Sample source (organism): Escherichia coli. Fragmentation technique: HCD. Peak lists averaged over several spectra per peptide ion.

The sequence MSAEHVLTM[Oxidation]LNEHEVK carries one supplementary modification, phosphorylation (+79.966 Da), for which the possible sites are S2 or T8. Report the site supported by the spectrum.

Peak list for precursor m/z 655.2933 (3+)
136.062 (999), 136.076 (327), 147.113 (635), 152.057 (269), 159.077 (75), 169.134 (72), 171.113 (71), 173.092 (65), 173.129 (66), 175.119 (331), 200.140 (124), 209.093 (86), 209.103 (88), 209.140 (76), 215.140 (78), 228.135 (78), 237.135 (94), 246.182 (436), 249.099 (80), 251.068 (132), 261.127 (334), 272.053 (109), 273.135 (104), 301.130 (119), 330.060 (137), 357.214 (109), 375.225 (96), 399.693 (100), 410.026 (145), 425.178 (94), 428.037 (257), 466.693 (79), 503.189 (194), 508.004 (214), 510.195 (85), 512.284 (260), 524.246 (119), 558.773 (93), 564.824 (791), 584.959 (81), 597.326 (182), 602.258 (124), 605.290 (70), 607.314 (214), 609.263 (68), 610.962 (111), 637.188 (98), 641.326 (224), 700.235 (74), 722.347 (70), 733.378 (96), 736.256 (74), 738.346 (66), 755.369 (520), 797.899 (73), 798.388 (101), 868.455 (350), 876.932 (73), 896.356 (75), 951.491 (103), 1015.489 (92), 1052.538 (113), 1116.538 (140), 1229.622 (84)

The location is S2: MS[Phospho]AEHVLTM[Oxidation]LNEHEVK. The evidence from y9^2+ at 558.773, y12^2+ at 733.378 and y9 at 1116.538 fits S2 and not T8.

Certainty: secure
Peak identities: 147.113 = y1, 246.182 = y2, 357.214 = y3-18, 375.225 = y3, 510.195 = int. NEHE, 512.284 = y4, 558.773 = y9^2+, 641.326 = y5, 733.378 = y12^2+, 738.346 = y6-17, 755.369 = y6, 797.899 = y13^2+, 798.388 = y13^2+ M+1, 868.455 = y7, 951.491 = y8-64, 1015.489 = y8, 1052.538 = y9-64, 1116.538 = y9, 1229.622 = y10